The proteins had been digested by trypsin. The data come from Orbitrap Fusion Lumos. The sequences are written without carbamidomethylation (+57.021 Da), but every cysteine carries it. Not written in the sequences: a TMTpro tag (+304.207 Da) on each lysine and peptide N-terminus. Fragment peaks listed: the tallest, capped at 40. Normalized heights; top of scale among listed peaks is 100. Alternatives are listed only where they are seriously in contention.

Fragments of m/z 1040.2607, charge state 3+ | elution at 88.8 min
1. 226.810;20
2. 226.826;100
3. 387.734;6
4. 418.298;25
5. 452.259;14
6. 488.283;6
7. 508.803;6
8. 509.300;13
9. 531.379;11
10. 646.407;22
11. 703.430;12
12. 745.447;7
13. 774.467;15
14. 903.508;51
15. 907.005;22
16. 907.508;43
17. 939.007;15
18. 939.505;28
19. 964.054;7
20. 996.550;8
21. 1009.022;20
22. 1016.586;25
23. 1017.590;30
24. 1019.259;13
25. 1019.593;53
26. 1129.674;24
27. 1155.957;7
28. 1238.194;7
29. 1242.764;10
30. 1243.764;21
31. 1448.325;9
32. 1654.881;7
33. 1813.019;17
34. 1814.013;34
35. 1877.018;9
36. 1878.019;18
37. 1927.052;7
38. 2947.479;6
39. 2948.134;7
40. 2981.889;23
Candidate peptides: {"IIDGAELLIPM[Oxidation]AGLINKEDELAR": "90%"}
PTMs: oxidation on M11
Formula: C126[13C]14H238N30[15N]4O42S
Calculated monoisotopic mass: 3117.7605 Da
Precursor mass error: -0.1 ppm
Bonds covered: 10 of 22
Assignments: b1+ = 418.298, y4+ = 488.283, b2+ = 531.379, b3+ = 646.407, b4+ = 703.430, b5+ = 774.467, b6+ = 903.508, y14-CH4SO++ = 907.005, y14-CH4SO++ M+1 = 907.508, y14++ = 939.007, y14++ M+1 = 939.505, b7+ = 1016.586, b7+ M+1 = 1017.590, b8+ = 1129.674, b9+ = 1242.764, y14-CH4SO+ = 1813.019, y14-CH4SO+ M+1 = 1814.013, y14+ = 1877.018, y14+ M+1 = 1878.019